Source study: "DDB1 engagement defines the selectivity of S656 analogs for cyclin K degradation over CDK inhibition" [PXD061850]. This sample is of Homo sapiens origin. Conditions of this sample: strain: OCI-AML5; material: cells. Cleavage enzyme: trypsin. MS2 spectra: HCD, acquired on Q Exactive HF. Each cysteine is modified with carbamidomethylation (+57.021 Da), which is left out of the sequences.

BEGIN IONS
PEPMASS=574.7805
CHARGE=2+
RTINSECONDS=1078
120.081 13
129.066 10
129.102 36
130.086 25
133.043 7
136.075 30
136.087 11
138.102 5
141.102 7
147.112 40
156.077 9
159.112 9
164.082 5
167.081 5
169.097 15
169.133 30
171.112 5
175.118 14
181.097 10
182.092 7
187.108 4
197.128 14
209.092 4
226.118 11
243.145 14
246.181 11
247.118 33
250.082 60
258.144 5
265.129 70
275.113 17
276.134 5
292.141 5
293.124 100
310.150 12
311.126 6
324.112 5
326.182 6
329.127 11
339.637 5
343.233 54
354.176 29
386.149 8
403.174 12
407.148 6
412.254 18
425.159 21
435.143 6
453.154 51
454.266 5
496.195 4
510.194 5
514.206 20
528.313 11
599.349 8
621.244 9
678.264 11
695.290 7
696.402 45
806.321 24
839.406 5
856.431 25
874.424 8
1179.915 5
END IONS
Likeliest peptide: [Delta:H(2)C(2)]-EHCPAGQPVK (confidence 80%)
Fragment ions:
y1	147.11
y2	246.18
y3	343.23
y5	528.31
y6	599.35
y7	696.40
y8	856.43
b2	293.12
b3	453.15
b5	621.24
b5++	311.13
b6	678.26
b6++	339.64
b7	806.32
y1-H2O	129.10
y1-NH3	130.09
y4-NH3	454.27
y8-NH3	839.41
b2-H2O	275.11
b3-H2O	435.14
a2	265.13
a3	425.16
AG internal	129.07
PA-CO internal	141.10
PA internal	169.10
PV-CO internal	169.13
PV internal	197.13
QP internal	226.12
CPA internal	329.13
PAGQ internal	354.18
CPAG internal	386.15
immonium C(cam)	133.04